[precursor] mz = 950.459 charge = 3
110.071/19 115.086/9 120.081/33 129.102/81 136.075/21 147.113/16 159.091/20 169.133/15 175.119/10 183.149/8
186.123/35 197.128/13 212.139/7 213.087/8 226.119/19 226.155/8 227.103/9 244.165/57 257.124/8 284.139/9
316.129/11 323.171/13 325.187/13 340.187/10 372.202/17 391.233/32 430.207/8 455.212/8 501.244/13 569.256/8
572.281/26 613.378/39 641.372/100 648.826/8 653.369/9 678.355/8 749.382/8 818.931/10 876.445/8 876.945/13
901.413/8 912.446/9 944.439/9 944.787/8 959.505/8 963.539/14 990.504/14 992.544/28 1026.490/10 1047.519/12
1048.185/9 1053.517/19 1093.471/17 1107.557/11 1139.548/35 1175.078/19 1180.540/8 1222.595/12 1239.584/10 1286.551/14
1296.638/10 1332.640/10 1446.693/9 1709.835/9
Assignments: {"129.102": "y(1)-H2O", "244.165": "y(2)", "186.123": "b(2)", "1139.548": "y(19)²⁺", "120.081": "Imm-F", "391.233": "y(3)", "992.544": "y(8)", "572.281": "b(5)", "136.075": "Imm-Y", "159.091": "Imm-W", "1175.078": "y(20)²⁺", "372.202": "b(3)", "147.113": "y(1)", "501.244": "b(4)", "1222.595": "y(10)", "316.129": "int. WE", "1332.640": "y(22)²⁺", "1026.490": "b(9)", "1239.584": "y(21)²⁺", "340.187": "int. PEI", "653.369": "y(5)", "912.446": "y(15)²⁺", "1709.835": "y(14)", "227.103": "int. PE", "226.155": "y(2)-H2O", "455.212": "int. PEID", "749.382": "y(12)²⁺", "569.256": "int. PEIDN", "944.787": "p-NH3³⁺", "1180.540": "b(20)²⁺", "213.087": "int. PD"}
Top hit: GKWEAPEIDNPDFKDDPELYVFPK
ID confidence: almost certain, 99%
Could also be: n/a
Modifications: none
Chemical formula: C133H189N29O41
Monoisotopic mass: 2848.3596 Da
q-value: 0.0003
Precursor neutral mass: 2848.355 Da
Stretches of unproven order: G1-K2, P6-D9, P11-D12, F13-K14, P17-L19

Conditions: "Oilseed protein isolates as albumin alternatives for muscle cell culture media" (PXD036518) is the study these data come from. Digestion of the proteins employed trypsin. MS instrument: Orbitrap Exploris 480 | fragmentation: HCD.